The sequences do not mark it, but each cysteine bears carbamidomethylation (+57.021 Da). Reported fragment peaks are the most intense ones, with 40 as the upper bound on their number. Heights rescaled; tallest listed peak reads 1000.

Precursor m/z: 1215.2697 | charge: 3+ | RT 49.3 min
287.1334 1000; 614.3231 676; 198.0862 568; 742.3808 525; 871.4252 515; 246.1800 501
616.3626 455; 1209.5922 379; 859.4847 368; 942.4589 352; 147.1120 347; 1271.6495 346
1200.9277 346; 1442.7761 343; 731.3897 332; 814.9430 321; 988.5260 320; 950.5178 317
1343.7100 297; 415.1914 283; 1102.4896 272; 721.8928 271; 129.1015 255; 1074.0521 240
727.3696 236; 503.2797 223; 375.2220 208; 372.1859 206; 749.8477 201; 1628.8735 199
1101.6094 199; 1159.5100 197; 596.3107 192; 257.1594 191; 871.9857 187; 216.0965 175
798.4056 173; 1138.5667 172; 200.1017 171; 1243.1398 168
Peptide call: [Carbamyl]-TAAQKAQEACGPLEMDSALSVVQNLEKDLQEVK 99%
PTMs: carbamylation on the N-terminus; Molecular formula: C152H255N43O56S2; Precursor error: +0.1 ppm; Protein match: Talin-1 (TLN1, Q9Y490); Organism: Homo sapiens; Residues the ladder does not order: T1-A2, K5-A6, P12-E14, M15-D16, S17-L19, S20-V21, Q23-N24
Peak labels: 287.1334 b3, 614.3231 b6, 198.0862 b2-H2O, 742.3808 b7, 871.4252 b8, 246.1800 y2, 616.3626 y5, 1209.5922 parent-NH3^3, 859.4847 y7, 942.4589 b9, 147.1120 y1, 1271.6495 y23^2, 1442.7761 y12, 731.3897 y6, 814.9430 y14^2, 988.5260 y8, 950.5178 y17^2, 1343.7100 y11, 415.1914 b4, 1102.4896 b10, 721.8928 y12^2, 129.1015 y1-H2O, 503.2797 y4, 375.2220 y3, 749.8477 b14^2, 1628.8735 y14, 1101.6094 y9, 1159.5100 b11, 596.3107 b6-H2O, 257.1594 internal QK, 216.0965 b2, 200.1017 internal AQ, 1243.1398 y22^2

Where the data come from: Sampled organism(s): Homo sapiens. Recorded for this sample: clinical group: histologically normal; time: fetal; material: ovary; extract: basic reversed-phase peptide fractionation; method: basic reversed-phase fractionation, LTQ Orbitrap Velos; fraction: 22. The digesting enzyme was trypsin. Precursor fragmentation: HCD.